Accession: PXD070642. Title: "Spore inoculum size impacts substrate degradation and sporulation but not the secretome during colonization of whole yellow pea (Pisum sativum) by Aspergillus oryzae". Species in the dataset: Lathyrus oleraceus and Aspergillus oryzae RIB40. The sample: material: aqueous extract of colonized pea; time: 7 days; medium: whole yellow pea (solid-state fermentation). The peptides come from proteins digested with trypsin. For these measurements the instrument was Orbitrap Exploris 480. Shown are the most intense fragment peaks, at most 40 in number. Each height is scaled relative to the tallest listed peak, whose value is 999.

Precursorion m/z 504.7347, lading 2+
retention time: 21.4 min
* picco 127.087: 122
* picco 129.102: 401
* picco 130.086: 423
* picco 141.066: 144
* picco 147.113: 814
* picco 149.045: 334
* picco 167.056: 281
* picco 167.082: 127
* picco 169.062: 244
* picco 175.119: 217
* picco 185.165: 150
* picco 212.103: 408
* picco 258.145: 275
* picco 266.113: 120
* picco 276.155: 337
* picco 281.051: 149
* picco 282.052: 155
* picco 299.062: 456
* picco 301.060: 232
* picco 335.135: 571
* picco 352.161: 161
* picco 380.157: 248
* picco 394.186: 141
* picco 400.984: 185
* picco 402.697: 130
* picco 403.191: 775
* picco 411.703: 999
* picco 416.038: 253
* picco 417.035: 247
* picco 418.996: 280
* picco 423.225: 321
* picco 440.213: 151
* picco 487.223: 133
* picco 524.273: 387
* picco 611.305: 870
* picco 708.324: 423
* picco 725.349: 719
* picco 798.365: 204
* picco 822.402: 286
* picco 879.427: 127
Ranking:
1) EGPNSTFEK	99%
Precursor error: -1.1 ppm | Intensity explained: 65% | Backbone bonds with an ion: 8 of 8 | Protein: Formate dehydrogenase (AO090010000579, Q2TWF6) | Location: 79-87 | Species: Aspergillus oryzae | Order not shown by the fragments: none
Fragment matches:
- 129.10: y(1)-H2O
- 130.09: y(1)-NH3
- 147.11: y(1)
- 169.06: b(2)-H2O
- 212.10: int PN
- 258.15: y(2)-H2O
- 266.11: b(3)-H2O
- 276.16: y(2)
- 380.16: b(4)-H2O
- 402.70: y(7)-H2O++
- 403.19: y(7)-NH3++
- 411.70: y(7)++
- 423.23: y(3)
- 440.21: y(8)++
- 524.27: y(4)
- 611.31: y(5)
- 708.32: y(6)-NH3
- 725.35: y(6)
- 822.40: y(7)
- 879.43: y(8)